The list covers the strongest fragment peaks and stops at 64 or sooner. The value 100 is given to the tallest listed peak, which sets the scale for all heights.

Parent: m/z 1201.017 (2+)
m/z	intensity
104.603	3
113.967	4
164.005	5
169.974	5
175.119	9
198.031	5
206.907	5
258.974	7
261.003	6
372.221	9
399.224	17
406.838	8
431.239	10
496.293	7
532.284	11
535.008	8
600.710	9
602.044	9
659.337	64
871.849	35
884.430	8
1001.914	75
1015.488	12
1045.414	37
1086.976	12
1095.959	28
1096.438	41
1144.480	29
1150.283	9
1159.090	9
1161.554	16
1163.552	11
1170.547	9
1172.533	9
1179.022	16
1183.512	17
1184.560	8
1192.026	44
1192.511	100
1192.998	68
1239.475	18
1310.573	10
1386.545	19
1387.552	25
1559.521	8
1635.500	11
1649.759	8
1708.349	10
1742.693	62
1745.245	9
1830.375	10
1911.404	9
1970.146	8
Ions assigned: [(175.119, "y1"), (399.224, "b4"), (431.239, "y3"), (532.284, "y4"), (659.337, "b6"), (871.849, "y13++"), (1001.914, "y15++"), (1015.488, "b9"), (1045.414, "y16++"), (1095.959, "y17++"), (1144.480, "y18++"), (1192.026, "precursor-H2O++"), (1192.511, "precursor-NH3++"), (1239.475, "y9"), (1386.545, "y10"), (1387.552, "y10 iso1"), (1742.693, "y13")]
Candidate: LPTSPYPC(+57.02)VFC(+57.02)C(+57.02)EEETQQR (0.99)
Mods: carbamidomethylation on C8, carbamidomethylation on C11 and carbamidomethylation on C12; Theoretical neutral mass: 2400.0185 Da; Share of listed intensity explained: 59%; Backbone bonds with an ion: 10 of 18; Order not fixed by the main ion series: P5-Y6, P7-V9, C11-E15

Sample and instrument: The sample: run type: standard. Fragmentation was done with HCD. Origin: chemical peptide synthesis.